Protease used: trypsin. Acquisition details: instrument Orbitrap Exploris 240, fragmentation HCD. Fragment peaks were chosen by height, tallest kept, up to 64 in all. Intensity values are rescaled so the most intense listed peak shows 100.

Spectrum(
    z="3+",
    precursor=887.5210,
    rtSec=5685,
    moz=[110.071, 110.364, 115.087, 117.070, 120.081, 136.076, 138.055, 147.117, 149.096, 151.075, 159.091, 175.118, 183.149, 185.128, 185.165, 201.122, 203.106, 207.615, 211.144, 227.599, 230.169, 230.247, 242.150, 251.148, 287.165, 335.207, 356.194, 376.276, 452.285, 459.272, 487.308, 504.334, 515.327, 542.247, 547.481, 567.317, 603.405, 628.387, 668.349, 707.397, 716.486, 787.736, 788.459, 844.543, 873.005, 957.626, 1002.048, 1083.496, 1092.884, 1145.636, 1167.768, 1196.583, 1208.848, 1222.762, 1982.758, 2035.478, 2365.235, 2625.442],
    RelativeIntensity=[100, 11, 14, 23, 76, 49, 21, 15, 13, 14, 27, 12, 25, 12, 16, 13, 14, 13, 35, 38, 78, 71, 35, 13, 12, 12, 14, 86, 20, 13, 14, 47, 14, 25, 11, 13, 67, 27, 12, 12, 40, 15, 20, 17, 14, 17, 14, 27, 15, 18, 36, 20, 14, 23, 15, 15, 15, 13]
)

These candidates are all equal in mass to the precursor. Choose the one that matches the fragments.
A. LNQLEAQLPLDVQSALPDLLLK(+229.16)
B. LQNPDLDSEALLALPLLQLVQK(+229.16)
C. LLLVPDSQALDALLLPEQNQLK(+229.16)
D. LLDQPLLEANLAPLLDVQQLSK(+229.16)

Choice B (LQNPDLDSEALLALPLLQLVQK(+229.16)).

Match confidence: 99%
Fragment matches: 376.276 y1, 230.169 whole tag, 603.405 y3, 504.334 y2, 716.486 y4, 1167.768 y8, 242.150 b2, 1083.496 b10, 452.285 int PLLQ, 1196.583 b11, 957.626 y6, 844.543 y5, 487.308 y2-NH3, 356.194 b3